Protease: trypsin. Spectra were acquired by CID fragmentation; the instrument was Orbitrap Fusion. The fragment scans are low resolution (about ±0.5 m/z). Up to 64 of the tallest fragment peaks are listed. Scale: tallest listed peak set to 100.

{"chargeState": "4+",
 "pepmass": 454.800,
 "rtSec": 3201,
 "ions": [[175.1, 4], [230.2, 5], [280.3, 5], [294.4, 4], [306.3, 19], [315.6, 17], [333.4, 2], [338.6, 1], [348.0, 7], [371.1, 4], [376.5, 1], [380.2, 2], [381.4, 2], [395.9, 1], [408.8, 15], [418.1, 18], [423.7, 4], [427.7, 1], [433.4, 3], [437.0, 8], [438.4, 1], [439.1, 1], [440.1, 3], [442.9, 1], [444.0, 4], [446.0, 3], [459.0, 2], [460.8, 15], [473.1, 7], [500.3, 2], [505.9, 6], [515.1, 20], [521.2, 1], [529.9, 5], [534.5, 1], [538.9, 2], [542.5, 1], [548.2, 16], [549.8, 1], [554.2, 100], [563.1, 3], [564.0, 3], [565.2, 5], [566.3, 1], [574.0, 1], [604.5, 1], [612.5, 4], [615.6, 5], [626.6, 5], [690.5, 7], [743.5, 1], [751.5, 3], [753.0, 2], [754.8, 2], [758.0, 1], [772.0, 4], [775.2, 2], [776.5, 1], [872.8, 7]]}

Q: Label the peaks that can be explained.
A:
ion	m/z
y1+	175.1
b1++	294.4
b5+++	418.1
y7++ or y3+	437.0
b6+++	460.8
b7+++	515.1
b8+++ or y4-NH3+	548.2
y4+	565.2
y4+ M+1	566.3
y8++	615.6
b5++	626.6
b6++	690.5
b7++	772.0

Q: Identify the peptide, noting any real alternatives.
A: [TMT6plex]-K[TMT6plex]K[TMT6plex]PPIQYVR - 99%

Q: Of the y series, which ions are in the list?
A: y1, y4 and y8.

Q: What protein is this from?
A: E3 ubiquitin-protein ligase ZFP91 (ZFP91, Q96JP5), residues 304 to 312.